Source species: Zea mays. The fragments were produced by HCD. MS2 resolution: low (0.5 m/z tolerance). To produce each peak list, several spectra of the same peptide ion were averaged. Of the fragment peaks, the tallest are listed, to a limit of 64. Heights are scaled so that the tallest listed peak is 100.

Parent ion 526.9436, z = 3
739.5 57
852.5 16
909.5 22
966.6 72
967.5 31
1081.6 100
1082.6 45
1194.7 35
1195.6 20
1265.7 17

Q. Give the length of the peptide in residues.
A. It contains 14 residues.

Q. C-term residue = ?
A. It is lysine (K).

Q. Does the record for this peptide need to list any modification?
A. No modifications to list.

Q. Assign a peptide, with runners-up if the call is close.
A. TVIALDGGLYEHYK (very strong)

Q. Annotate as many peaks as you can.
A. 739.5 (y5), 852.5 (y6), 909.5 (y7), 966.6 (y8), 1081.6 (y9), 1194.7 (y10), 1265.7 (y11), 967.5 (y8 isotope), 1082.6 (y9 isotope), 1195.6 (y10 isotope)

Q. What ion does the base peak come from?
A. Peak m/z 1081.6 -> y9: the last 9 residues (DGGLYEHYK), charge 1+.

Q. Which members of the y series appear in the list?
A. y5, y6, y7, y8, y9, y10 and y11.

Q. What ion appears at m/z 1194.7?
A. The signal at m/z 1194.7 is annotated y10: the last 10 residues (LDGGLYEHYK), charge 1+.